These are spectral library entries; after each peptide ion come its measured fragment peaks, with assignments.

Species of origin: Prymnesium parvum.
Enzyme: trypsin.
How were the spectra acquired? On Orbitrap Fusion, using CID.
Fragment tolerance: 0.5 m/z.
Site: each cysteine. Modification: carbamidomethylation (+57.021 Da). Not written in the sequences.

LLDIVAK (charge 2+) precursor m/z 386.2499
147.08 1
175.17 8
187.05 1
199.21 44 a2
199.72 1
209.04 1
215.11 1
218.15 2
226.61 1
227.17 34 b2
239.21 1
241.16 3
269.17 2
273.24 2 y5++
288.23 7
295.16 2
296.11 7
317.25 3 y3
342.17 4 b3
359.23 4
368.11 2
369.11 1
370.09 8
373.32 1
374.24 2
377.20 16 prec-H2O++
377.75 1
395.18 3
430.33 4 y4
432.33 1
466.22 3
487.37 1
503.34 7
545.38 100 y5
546.15 3
557.42 3
579.27 4
625.36 1
658.06 1
658.48 12 y6
Match probability: 0.85
Not ruled out: LLDAVLK - 0.15

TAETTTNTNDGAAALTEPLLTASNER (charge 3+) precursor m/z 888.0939
331.16 7
418.16 13 y3
500.71 10 y9++
504.19 6 b5
505.25 19 y4
505.90 6
574.26 5
576.24 30 y5
602.44 7
624.79 7 b13++
660.33 31 b14++
677.36 33 y6
679.21 5
685.27 17
716.84 11 b15++
732.39 6
733.72 5
758.35 15 b16-H2O++
766.91 6
767.29 11 b16++
790.23 6
800.60 5
803.85 6
820.64 7
822.91 26 b17-H2O++
823.43 7
828.87 7
843.50 11
852.81 8
868.26 6
870.07 19
870.54 6
876.01 7
879.03 11
879.42 16
936.98 6 b19++
977.24 7
982.53 8 y9-H2O
991.61 5
1000.59 100 y9
1001.57 18 y9 13C
1034.96 8 b21-H2O++
1044.33 6
1061.96 5
1071.10 11
1072.61 13
1102.91 5
1123.52 9 b23++
1129.63 14 y10
1130.65 5
1159.42 6
1181.50 5
1230.70 27 y11
1231.78 6 y11 13C
1255.32 6
1270.50 5
1302.52 7
1319.63 8 b14
1320.49 7 b14 13C
1343.80 9 y12
1432.44 5
1432.80 5 b15
1444.72 12
1662.76 19 b17
Match probability: 0.99

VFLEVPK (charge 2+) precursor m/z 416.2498
120.03 5 F immonium
128.12 2
147.17 3 y1
155.06 5
173.08 4
175.20 3
187.08 7
201.09 7
210.12 2
215.11 6
219.14 43 a2
244.17 6 y2
247.17 47 b2
247.77 2
258.08 3
259.14 3
260.16 2
268.20 4
286.18 2
288.26 3
304.13 20
305.10 3
317.20 3
330.19 2
342.74 2
343.21 3 y3
344.66 2
358.17 1
359.22 8
360.19 6
371.19 2
396.25 3
397.64 3
398.16 12
399.13 7
400.13 2
406.72 17
407.24 23 prec-H2O++
407.71 6
409.98 2
453.29 2
455.17 2
472.33 9 y4
473.19 3 y4 13C
489.32 2 b4
501.85 2
527.41 18
528.36 10
546.23 1
559.27 2
562.34 2
572.07 2
573.26 3
585.36 100 y5
588.37 2 b5
616.32 7
617.18 2
617.48 5
630.39 8
631.10 2
631.53 2
658.45 3
659.39 2
732.48 12 y6
Match probability: 0.99

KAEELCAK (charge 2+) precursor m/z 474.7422
147.19 4 y1
155.07 2
158.17 2
175.15 12
183.15 6 b2-NH3
200.24 6
201.08 2
213.16 2
214.09 2
215.16 3
218.18 4 y2
228.11 2
229.18 5
244.15 2
246.19 21 y4++
247.30 1
261.16 4
270.10 2
271.06 2
272.12 2
274.29 2
283.23 2
288.26 11
299.12 1
300.05 2
310.19 2
311.24 3 b3-H2O
312.14 4 b3-NH3
327.22 6
328.18 15
329.16 4 b3
343.23 5
345.30 2
359.27 21
360.05 3
378.24 5 y3
395.29 3
412.36 1
429.16 3
439.24 3
440.24 2
443.28 2
451.98 2
456.31 28
457.27 27
457.83 2
458.17 4
465.35 2
465.68 8
466.20 100
466.96 3
491.28 9 y4
549.34 2
571.39 2 b5
620.31 13 y5
659.48 1
660.27 1
731.16 4
731.56 5
749.38 43 y6
750.02 2
802.43 16 b7
820.40 79 y7
821.17 3
Match probability: 0.99

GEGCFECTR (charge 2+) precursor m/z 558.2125
171.12 6
175.28 11
187.06 15 b2
214.16 10
218.00 7
244.23 9 b3
256.17 6
261.12 10
276.18 14 y2
283.09 6 y4++
299.16 7
301.21 25
354.16 8
356.04 7
401.15 7
404.01 11 b4
412.13 6
414.33 15
424.30 6
436.21 17 y3
436.61 13 y6++
437.11 22
456.99 7
461.31 14
461.84 10
465.15 25 y7++
467.25 15
472.33 7
485.29 26
487.16 16
512.10 7
514.18 7
522.28 9
524.08 8
525.18 6
526.21 17
528.42 8
535.67 9
539.62 10
540.21 94
540.67 18
541.23 25
541.85 9
543.55 7
548.30 6 y4-NH3
548.81 33
549.32 100 prec-H2O++
551.08 12 b5
551.74 10
565.23 13 y4
631.40 42
644.42 16
645.10 6
654.75 9
680.34 17 b6
702.42 31
703.17 13
712.30 37 y5
737.40 6
789.43 33
840.45 8
872.40 8 y6
929.29 23 y7
987.41 7
Match probability: 0.99

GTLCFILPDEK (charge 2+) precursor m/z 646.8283
254.14 3 b3-H2O
258.25 2
274.31 1
276.14 3 y2
276.48 1
289.10 1
391.28 2
405.97 2
406.31 2
407.17 2
432.19 5 b4
470.24 3 y4-H2O
478.17 2
479.11 1
480.20 1
488.24 100 y4
488.76 4
489.25 3
511.24 2 y8++
561.26 6 b5-H2O
567.81 8 y9++
575.27 2
579.23 7 b5
583.33 3 y5-H2O
600.67 1
601.34 43 y5
607.42 2
608.26 4
609.35 2
615.80 1
618.43 2
627.41 2
628.39 2
628.83 4
629.46 1
634.66 1
637.77 18 prec-H2O++
638.24 2
664.23 2
674.38 14 b6-H2O
674.92 1
684.50 3
685.50 3
686.41 2
692.35 21 b6
714.44 16 y6
717.12 1
769.47 1
777.50 3 a7
787.45 31 b7-H2O
805.49 56 b7
813.38 2
829.51 1
861.18 3
861.60 12 y7
885.41 2
886.51 2
908.73 1
977.52 4
1017.39 1
1017.69 1
1021.49 9 y8
1078.57 3
1146.57 4 b10
Match probability: 0.99